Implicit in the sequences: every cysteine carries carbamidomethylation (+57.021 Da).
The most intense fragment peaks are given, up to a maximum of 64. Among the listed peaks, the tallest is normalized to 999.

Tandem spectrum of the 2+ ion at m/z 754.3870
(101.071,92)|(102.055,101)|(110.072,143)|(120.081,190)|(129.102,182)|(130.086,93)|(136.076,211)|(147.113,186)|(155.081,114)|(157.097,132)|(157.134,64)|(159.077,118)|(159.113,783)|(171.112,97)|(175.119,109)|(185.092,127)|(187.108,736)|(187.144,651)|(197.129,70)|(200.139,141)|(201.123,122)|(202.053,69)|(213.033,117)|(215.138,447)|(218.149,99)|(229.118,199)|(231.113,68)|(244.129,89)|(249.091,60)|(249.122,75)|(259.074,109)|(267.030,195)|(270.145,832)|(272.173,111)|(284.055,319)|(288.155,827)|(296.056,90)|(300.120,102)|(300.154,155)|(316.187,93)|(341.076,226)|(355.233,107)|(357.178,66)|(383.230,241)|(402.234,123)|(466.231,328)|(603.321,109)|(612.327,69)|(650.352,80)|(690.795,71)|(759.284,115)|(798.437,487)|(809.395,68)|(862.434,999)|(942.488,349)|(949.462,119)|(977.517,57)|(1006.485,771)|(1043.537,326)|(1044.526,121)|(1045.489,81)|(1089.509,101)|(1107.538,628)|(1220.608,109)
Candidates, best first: {"SVTLTGSPDAIM[Oxidation]TAK": 0.99}
Modified residues: oxidation on M12 | Formula: C63H110N16O24S | Matched intensity: 74% | Bond coverage: 10 of 14 | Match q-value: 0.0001 | Species: Danio rerio | Neutral mass: 1506.759 Da | Residues whose order the peaks leave open: S1-V2, P8-D9, A10-I11, M12-T13
Fragment annotation: y8 (862.43); b3-H2O (270.15); b3 (288.16); a2 (159.11); y10 (1006.49); b2 (187.11); internal TL-CO (187.14); y11 (1107.54); y8-CH4SO (798.44); internal TL (215.14); y10-CH4SO (942.49); y4 (466.23); y11-CH4SO (1043.54); b4-H2O (383.23); y1 (147.11); y1-H2O (129.10); internal DAI (300.15); y2-H2O (200.14); internal SP-CO (157.10); internal SP (185.09); y4-CH4SO (402.23); y2-NH3 (201.12); y9 (949.46); internal TG (159.08); y12 (1220.61); internal SPD (300.12); y11-H2O (1089.51); y2 (218.15); internal TLT (316.19); y1-NH3 (130.09); y6 (650.35); internal TL-H2O (197.13); internal M[Oxidation]T (249.09)

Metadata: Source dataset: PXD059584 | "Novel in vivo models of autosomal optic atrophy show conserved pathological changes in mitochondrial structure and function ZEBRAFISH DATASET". The analysed material came from Danio rerio. Recorded for this sample: material: larval heads. Protease for the digest: trypsin. Source instrument: Q Exactive. Fragments with a clear isotope pattern were recalculated as singly charged ions.